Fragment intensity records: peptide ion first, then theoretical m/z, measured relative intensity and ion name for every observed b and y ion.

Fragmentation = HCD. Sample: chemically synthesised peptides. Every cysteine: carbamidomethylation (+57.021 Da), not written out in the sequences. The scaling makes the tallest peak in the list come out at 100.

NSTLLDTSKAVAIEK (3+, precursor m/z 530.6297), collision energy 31
147.11 (25)(y1)  202.08 (23)(b2)  276.16 (15)(y2)
303.13 (2)(b3)  379.74 (5)(y7²⁺)  389.24 (6)(y3)
423.26 (4)(y8²⁺)  460.28 (15)(y4)  473.78 (24)(y9²⁺)
531.30 (57)(y10²⁺)  559.34 (8)(y5)  587.84 (100)(y11²⁺)
630.38 (20)(y6)  644.38 (88)(y12²⁺)  694.90 (65)(y13²⁺)
738.42 (28)(y14²⁺)  758.48 (6)(y7)  845.51 (10)(y8)
946.56 (11)(y9)  1061.58 (18)(y10)  1174.67 (10)(y11)

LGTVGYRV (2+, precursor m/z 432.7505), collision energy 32
118.09 (3)(y1)  171.11 (14)(b2)  272.16 (9)(b3)
274.19 (2)(y2)  297.17 (3)(y5²⁺)  374.21 (1)(b7²⁺)
437.25 (7)(y3)  494.27 (100)(y4)  593.34 (36)(y5)
694.39 (21)(y6)  751.41 (58)(y7)

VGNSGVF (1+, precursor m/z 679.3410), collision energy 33
157.10 (31)(b2)  166.09 (13)(y1)  265.15 (15)(y2)
271.14 (57)(b3)  358.17 (62)(b4)  415.19 (100)(b5)
514.26 (29)(b6)

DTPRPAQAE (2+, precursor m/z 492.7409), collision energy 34
148.06 (75)(y1)  217.08 (34)(b2)  219.10 (55)(y2)
347.16 (2)(y3)  383.70 (5)(b7²⁺)  384.70 (29)(y7²⁺)
419.21 (5)(b8²⁺)  470.24 (14)(b4)  515.25 (13)(y5)
638.33 (10)(b6)  671.35 (5)(y6)  766.38 (47)(b7)
768.40 (100)(y7)  837.42 (16)(b8)

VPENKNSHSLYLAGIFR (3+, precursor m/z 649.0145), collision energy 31
175.12 (12)(y1)  197.13 (16)(b2)  322.19 (2)(y2)
326.17 (6)(b3)  435.27 (2)(y3)  453.73 (12)(b8²⁺)
492.29 (57)(y4)  497.24 (20)(b9²⁺)  553.78 (24)(b10²⁺)
563.33 (100)(y5)  588.83 (4)(y10²⁺)  632.35 (2)(y11²⁺)
635.31 (29)(b11²⁺)  676.41 (88)(y6)  689.37 (12)(y12²⁺)
691.86 (10)(b12²⁺)  727.38 (10)(b13²⁺)  753.41 (14)(y13²⁺)
810.44 (35)(y14²⁺)  839.48 (98)(y7)  874.96 (49)(y15²⁺)
923.48 (65)(y16²⁺)  952.56 (39)(y8)  1039.59 (53)(y9)
1176.65 (6)(y10)  1263.68 (6)(y11)  1377.73 (2)(y12)

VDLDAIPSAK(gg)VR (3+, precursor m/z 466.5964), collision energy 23
175.12 (1)(y1)  215.10 (13)(b2)  274.19 (2)(y2)
294.18 (2)(y4²⁺)  328.19 (2)(b3)  386.23 (100)(y6²⁺)
442.77 (3)(y7²⁺)  443.21 (3)(b4)  514.25 (26)(b5)
516.33 (5)(y3)  535.80 (1)(y9²⁺)  587.36 (7)(y4)
592.34 (7)(y10²⁺)  627.33 (9)(b6)  649.86 (3)(y11²⁺)
674.39 (14)(y5)  771.45 (68)(y6)

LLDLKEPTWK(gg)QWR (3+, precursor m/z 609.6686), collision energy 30
175.12 (13)(y1)  227.18 (28)(b2)  342.20 (22)(b3)
361.20 (16)(y2)  366.20 (7)(y4²⁺)  455.29 (3)(b4)
459.24 (10)(y5²⁺)  489.26 (34)(y3)  558.29 (25)(y7²⁺)
622.81 (2)(y8²⁺)  686.86 (42)(y9²⁺)  712.42 (9)(b6)
731.39 (34)(y4)  743.40 (39)(y10²⁺)  800.92 (96)(y11²⁺)
857.46 (40)(y12²⁺)  910.52 (5)(b8)  917.47 (22)(y5)
1018.52 (9)(y6)  1096.60 (2)(b9)  1115.57 (100)(y7)
1244.62 (26)(y8)  1372.71 (2)(y9)